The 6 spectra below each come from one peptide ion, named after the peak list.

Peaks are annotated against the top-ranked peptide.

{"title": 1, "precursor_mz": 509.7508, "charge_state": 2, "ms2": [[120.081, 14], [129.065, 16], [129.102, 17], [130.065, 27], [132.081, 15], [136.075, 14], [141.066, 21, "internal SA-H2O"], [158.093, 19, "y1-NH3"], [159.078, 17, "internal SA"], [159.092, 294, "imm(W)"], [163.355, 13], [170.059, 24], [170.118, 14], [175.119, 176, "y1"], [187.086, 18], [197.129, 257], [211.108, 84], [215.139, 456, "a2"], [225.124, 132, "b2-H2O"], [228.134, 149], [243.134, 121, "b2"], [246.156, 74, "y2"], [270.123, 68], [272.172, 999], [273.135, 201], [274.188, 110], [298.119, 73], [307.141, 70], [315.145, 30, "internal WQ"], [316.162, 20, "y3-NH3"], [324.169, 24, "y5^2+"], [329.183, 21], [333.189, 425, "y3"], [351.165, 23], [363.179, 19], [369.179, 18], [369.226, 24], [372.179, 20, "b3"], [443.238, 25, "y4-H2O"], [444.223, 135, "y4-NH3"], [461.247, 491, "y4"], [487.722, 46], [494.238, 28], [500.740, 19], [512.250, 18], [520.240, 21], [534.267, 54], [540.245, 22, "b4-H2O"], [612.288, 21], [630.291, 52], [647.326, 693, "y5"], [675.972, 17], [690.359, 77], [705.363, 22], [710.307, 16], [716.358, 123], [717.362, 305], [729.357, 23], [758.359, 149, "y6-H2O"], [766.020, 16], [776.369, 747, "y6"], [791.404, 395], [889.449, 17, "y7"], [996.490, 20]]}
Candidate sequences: {"ELEWQSAR": "very strong"}
Order not fixed by the main ion series: none

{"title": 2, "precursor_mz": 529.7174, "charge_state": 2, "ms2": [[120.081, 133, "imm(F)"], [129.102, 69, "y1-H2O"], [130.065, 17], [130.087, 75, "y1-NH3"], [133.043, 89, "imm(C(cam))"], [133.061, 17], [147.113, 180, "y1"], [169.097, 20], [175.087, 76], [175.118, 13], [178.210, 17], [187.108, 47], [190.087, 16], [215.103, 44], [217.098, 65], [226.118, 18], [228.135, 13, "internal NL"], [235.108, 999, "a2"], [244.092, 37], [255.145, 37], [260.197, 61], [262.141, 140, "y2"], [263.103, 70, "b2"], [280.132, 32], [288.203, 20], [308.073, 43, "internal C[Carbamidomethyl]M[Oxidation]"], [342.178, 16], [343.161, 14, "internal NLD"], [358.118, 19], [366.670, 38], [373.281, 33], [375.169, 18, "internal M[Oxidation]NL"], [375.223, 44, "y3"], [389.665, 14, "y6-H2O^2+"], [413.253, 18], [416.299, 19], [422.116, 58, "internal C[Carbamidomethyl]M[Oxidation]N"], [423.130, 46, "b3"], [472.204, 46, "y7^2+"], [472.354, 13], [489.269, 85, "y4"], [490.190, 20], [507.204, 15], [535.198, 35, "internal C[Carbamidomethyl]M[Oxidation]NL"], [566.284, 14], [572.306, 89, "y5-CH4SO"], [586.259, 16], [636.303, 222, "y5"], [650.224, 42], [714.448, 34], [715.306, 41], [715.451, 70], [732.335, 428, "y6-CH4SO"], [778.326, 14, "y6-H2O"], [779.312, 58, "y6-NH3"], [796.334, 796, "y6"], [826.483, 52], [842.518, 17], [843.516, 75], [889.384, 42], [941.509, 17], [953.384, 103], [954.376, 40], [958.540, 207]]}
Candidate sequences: {"DFC[Carbamidomethyl]M[Oxidation]NLDK": "very strong"}
Order not fixed by the main ion series: none

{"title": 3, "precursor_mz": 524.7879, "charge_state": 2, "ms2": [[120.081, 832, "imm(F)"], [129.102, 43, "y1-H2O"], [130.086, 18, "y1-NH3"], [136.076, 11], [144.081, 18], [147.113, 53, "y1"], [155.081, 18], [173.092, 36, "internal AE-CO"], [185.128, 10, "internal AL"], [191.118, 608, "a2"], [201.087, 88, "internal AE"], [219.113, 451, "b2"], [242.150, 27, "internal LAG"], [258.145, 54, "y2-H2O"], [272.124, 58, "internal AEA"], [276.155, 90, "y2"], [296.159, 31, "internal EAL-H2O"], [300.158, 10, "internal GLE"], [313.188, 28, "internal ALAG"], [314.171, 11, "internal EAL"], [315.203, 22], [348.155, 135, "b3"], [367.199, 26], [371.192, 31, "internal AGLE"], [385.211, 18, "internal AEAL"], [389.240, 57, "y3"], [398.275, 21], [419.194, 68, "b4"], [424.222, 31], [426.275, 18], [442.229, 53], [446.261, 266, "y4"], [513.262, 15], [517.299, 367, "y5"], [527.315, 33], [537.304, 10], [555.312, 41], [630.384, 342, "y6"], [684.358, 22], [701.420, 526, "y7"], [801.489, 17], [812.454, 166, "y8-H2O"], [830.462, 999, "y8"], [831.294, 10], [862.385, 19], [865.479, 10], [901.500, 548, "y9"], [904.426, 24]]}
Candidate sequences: {"FAEALAGLEK": "very strong"}
Order not fixed by the main ion series: none

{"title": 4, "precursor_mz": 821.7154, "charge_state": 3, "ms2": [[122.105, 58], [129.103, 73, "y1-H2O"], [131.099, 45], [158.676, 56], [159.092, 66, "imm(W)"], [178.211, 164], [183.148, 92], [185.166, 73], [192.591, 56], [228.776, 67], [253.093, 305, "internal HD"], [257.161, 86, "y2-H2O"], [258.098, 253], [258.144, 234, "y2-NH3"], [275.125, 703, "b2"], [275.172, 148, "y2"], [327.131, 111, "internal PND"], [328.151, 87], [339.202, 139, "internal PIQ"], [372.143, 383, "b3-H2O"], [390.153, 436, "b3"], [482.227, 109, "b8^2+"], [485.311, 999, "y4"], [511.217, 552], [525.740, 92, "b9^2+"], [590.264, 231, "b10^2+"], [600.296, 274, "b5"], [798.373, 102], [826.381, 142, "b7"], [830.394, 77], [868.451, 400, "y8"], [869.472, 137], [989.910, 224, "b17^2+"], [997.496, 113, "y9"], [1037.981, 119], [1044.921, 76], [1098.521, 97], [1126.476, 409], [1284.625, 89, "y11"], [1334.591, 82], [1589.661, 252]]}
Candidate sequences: {"HHDPLPEHSEWTEGPNDPIQK": "very strong"}
Protein match: Ribosome-binding protein 1-like isoform X1 (LOC113504836, A0A7E5WSG9)
Order not fixed by the main ion series: P4-L5, P6-E7, W11-T12, G14-D17, P18-I19, Q20-K21

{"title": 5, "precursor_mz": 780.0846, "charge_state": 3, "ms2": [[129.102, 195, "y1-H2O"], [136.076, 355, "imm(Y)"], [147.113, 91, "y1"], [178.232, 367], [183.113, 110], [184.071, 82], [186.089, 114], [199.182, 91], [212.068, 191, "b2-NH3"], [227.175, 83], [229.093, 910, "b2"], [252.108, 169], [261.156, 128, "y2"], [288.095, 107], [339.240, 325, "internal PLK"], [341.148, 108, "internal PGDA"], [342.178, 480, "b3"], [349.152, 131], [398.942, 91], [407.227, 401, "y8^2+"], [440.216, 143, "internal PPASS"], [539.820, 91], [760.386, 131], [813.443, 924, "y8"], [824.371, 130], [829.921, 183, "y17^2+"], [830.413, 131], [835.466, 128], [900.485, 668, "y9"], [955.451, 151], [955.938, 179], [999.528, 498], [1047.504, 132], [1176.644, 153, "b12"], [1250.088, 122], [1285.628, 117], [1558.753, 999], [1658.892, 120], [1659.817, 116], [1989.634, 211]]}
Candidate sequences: {"NNLPLKPPASSGYVSPGDAVINK": "strong"}
Protein match: Cytokine receptor (LOC113492128, A0A7E5VAE2)
Order not fixed by the main ion series: P4-K6, P7-G12, Y13-V14, P16-I21

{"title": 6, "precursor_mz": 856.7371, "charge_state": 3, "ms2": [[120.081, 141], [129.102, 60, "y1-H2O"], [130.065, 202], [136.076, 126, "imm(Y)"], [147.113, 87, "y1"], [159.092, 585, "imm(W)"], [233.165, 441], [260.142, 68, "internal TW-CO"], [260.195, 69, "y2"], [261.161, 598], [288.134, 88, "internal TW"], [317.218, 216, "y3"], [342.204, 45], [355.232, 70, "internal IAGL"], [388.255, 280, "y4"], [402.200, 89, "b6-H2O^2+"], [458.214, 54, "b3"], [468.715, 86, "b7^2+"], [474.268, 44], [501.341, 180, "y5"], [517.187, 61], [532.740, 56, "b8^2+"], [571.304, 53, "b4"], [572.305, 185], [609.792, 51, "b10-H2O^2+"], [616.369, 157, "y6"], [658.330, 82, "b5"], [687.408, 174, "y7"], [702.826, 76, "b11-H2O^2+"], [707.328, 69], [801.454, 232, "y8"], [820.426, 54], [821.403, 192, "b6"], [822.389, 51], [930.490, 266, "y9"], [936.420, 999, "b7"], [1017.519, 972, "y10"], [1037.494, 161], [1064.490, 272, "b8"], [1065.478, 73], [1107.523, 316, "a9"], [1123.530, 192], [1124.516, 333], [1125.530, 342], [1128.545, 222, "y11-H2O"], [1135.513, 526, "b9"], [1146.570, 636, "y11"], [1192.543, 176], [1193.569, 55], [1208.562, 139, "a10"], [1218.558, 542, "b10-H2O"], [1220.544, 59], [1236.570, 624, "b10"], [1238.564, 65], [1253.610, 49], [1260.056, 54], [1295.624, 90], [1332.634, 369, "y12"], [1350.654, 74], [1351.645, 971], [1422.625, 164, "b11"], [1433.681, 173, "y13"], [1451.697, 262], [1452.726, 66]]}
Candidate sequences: {"WRDLSYDQATWESENADIAGLK": "very strong"}
Order not fixed by the main ion series: W1-D3

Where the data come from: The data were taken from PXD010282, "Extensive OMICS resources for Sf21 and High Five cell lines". The study's record names Spodoptera frugiperda and Trichoplusia ni. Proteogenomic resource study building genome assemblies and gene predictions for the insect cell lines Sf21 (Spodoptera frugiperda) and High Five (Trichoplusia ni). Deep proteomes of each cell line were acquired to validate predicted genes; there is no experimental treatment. The digest was prepared with trypsin. Charge deconvolution was applied to those fragments whose charge was readable.